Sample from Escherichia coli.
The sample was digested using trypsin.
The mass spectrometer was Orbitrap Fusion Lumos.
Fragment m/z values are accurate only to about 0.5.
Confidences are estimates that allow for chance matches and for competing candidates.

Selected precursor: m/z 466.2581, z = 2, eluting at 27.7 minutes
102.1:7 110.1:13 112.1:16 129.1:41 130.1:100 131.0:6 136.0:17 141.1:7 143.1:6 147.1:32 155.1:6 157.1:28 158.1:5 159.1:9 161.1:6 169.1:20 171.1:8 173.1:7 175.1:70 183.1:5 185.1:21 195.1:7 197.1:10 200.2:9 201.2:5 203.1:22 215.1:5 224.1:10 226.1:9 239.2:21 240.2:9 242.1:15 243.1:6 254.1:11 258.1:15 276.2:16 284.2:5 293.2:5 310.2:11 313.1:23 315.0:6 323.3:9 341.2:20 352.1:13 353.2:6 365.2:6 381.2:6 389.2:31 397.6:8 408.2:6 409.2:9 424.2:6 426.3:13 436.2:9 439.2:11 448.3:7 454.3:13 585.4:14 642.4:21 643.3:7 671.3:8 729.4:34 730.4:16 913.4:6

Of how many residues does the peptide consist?
It has 9 residues.

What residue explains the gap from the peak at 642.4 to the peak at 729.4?
Gap: 87.0 | Match: serine (S) | Residue mass: 87.0

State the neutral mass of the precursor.
By the relation M = (m/z − 1.00728) × 2, M is 930.502 Da.

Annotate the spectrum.
| m/z | ion |
|---|---|
| 147.1 | y1 |
| 276.2 | y2 |
| 389.2 | y3 |
| 585.4 | y5 |
| 293.2 | y5++ |
| 642.4 | y6 |
| 729.4 | y7 |
| 365.2 | y7++ |
| 203.1 | b2 |
| 129.1 | y1-H2O |
| 130.1 | y1-NH3 |
| 258.1 | y2-H2O |
| 185.1 | b2-H2O |
| 426.3 | b5-H2O |
| 175.1 | a2 |
| 643.3 | y6 isotope |
| 730.4 | y7 isotope |

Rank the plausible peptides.
TTSGPVLEK (prob. 0.99)

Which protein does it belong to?
Holliday junction branch migration complex subunit RuvB (ruvB, P0A813), residues 85 to 93.

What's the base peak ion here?
The peak at m/z 130.1 comes from y1-NH3, that is, the last residue (K), charge 1+ after loss of ammonia.